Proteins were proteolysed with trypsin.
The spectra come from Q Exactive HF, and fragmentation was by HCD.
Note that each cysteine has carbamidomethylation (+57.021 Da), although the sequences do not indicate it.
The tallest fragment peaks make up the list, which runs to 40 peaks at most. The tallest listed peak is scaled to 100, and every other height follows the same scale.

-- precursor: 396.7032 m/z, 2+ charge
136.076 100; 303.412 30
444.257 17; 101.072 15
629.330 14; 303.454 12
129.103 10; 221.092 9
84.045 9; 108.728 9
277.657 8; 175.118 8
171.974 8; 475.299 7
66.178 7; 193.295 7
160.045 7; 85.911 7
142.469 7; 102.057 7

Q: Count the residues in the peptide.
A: 7 residues.

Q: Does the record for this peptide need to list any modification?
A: No, there is none to report.

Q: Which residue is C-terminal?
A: R, that is, arginine.

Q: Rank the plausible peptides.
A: YGQTAPR
Reliability: 0.95
Competing matches: -

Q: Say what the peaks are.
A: 136.076 (immonium Y) | 444.257 (y4) | 101.072 (immonium Q) | 629.330 (y6) | 221.092 (b2) | 84.045 (immonium Q-NH3) | 277.657 (y5-H2O++) | 175.118 (y1)

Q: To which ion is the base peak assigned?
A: The signal at m/z 136.076 is annotated immonium Y: the immonium ion of tyrosine.

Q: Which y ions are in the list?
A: y1, y4 and y6.